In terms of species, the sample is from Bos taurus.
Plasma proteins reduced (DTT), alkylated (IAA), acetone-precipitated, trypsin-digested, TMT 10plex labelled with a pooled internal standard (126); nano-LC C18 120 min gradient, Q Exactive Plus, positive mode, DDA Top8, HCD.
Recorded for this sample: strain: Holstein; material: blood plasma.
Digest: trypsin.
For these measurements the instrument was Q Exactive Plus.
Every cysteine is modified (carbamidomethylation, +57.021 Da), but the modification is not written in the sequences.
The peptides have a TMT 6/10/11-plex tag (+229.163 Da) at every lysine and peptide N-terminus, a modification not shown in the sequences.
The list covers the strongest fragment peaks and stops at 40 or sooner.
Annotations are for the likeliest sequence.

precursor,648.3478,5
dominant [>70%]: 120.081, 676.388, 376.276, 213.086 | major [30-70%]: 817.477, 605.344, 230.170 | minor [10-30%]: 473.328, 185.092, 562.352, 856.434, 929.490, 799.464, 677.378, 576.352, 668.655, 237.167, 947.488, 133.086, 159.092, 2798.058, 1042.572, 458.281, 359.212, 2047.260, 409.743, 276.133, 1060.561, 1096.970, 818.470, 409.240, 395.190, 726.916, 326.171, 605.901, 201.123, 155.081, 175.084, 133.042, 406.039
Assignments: 376.276 is y1 +K; 562.352 is y2 +W; 817.477 is y5 +PGT; 409.240 is y5++; 359.212 is b1 +E; 458.281 is b2 +V; 605.344 is b3 +F; 676.388 is b4 +A; 947.488 is b7 +PSS; 799.464 is y5-H2O; 929.490 is b7-H2O; 1042.572 is b8-H2O; 155.081 is internal-PG; 185.092 is internal-PS; 201.123 is internal-SI; 213.086 is internal-PD; 276.133 is internal-FQ; 326.171 is internal-IPD; 120.081 is Imm-F; 159.092 is Imm-W; 230.170 is whole tag
Leading candidate: EVFAPSSIFQDNFLIPDISAPGTWK
Estimated probability: 0.90
Molecular formula: C147[13C]8H231N31[15N]2O42
Calculated monoisotopic mass: 3236.7163 Da
Share of listed intensity explained: 69%
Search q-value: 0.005
Source protein: Complement component 4A (C4A, A0AAA9S3H4)
Protein positions: 190-214
Observed mass: 3236.703 Da
Order not fixed by the main ion series: P5-S7, I8-A20, P21-T23